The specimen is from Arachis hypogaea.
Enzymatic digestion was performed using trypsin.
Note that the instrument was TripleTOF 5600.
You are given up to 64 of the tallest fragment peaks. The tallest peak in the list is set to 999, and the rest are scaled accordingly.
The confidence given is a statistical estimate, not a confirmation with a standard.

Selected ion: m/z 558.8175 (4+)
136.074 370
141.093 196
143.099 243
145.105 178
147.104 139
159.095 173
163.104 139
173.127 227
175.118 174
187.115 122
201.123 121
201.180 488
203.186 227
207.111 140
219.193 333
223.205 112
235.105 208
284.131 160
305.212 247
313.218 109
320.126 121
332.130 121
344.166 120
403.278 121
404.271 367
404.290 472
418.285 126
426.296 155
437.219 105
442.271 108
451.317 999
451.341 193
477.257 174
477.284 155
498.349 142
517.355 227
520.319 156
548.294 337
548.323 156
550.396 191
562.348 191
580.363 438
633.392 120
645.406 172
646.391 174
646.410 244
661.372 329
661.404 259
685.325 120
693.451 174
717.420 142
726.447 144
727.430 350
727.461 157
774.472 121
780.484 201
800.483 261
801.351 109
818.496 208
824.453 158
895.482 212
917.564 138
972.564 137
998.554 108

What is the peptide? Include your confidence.
1) [iTRAQ8plex]-GDALYAMELALSLEK[iTRAQ8plex], probability 99%

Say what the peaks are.
136.074 -> imm Y, 305.212 -> intact tag, 332.130 -> internal-AME, 451.317 -> y1, 477.257 -> b2, 548.294 -> b3, 562.348 -> y2-H2O, 580.363 -> y2, 633.392 -> a4, 661.372 -> b4, 693.451 -> y3, 780.484 -> y4, 824.453 -> b5, 895.482 -> b6
Likely interfering peptide: [iTRAQ8plex]-VLEATVSSFDGVFEK[iTRAQ8plex] (4+, m/z 559.81): 646.410 -> b3, 727.430 -> y3, 818.496 -> b5, 917.564 -> b6